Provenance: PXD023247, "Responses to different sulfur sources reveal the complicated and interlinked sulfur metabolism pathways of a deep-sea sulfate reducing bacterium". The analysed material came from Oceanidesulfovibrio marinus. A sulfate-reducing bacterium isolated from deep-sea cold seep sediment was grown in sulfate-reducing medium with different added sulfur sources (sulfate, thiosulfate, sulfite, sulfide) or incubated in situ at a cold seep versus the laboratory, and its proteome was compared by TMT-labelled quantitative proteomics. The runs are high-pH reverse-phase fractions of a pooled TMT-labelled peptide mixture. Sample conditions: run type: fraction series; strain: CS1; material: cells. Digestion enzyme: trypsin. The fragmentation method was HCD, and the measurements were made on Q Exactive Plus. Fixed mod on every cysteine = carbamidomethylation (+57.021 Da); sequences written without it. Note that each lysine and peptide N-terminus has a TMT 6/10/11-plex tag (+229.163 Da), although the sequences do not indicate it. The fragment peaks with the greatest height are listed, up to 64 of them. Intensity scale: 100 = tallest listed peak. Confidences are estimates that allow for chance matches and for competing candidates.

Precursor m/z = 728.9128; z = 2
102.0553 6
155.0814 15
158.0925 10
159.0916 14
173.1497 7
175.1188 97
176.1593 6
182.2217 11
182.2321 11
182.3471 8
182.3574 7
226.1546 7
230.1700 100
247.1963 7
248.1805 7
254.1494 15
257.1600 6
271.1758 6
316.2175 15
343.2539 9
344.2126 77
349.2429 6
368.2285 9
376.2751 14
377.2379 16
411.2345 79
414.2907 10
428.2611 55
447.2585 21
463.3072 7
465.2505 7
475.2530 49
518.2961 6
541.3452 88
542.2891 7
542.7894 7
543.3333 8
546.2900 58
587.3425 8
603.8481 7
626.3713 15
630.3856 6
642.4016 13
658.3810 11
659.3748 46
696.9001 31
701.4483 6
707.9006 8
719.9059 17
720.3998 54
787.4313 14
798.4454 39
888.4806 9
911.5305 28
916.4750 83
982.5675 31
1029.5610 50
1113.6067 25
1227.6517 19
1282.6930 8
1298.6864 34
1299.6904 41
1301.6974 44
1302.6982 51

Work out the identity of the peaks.
102.0553 = Imm-E, 155.0814 = int PG, 158.0925 = y1-NH3, 175.1188 = y1, 230.1700 = whole tag, 254.1494 = int PGV, 257.1600 = y2-NH3, 316.2175 = a1, 344.2126 = b1, 411.2345 = y4-NH3, 428.2611 = y4, 447.2585 = a2, 475.2530 = b2, 518.2961 = a3, 541.3452 = y5, 546.2900 = b3, 659.3748 = b4, 719.9059 = precursor-H2O++, 720.3998 = precursor-NH3++, 787.4313 = b6, 798.4454 = y8, 888.4806 = a7, 911.5305 = y9, 916.4750 = b7, 982.5675 = y10, 1029.5610 = b8, 1113.6067 = y11, 1282.6930 = b11

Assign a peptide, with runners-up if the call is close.
* NMALAGELPGVR 0.99

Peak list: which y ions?
y1, y4, y5, y8, y9, y10 and y11.

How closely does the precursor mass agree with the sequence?
theoretical_mz=728.9108; error=+2.7 ppm.